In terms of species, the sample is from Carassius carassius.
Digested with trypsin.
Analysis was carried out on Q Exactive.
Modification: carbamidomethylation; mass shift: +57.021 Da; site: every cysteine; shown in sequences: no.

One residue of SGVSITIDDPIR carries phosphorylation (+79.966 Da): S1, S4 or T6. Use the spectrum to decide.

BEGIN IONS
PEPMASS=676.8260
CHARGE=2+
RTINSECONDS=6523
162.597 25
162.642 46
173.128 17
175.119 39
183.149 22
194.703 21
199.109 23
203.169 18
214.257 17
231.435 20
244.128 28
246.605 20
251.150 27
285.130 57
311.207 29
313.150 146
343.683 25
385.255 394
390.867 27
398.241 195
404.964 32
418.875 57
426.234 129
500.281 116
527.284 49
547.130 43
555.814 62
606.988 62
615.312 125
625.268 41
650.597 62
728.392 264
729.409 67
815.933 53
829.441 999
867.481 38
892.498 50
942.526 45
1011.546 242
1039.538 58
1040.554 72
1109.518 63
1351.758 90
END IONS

S4 is the site: SGVS[Phospho]ITIDDPIR. Compatible with y7 at 829.441 and y8 at 942.526: S4. Not compatible: T6. A fit to b3 at 244.128 and y9 at 1109.518 is obtained with S4 and not with S1.

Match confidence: very strong
Peak labels:
175.119 → y1
244.128 → b3
313.150 → b4-98
385.255 → y3
426.234 → b5-98
500.281 → y4
527.284 → b6-98
555.814 → y10-98^2
615.312 → y5
625.268 → b6
728.392 → y6
829.441 → y7
942.526 → y8
1011.546 → y9-98
1109.518 → y9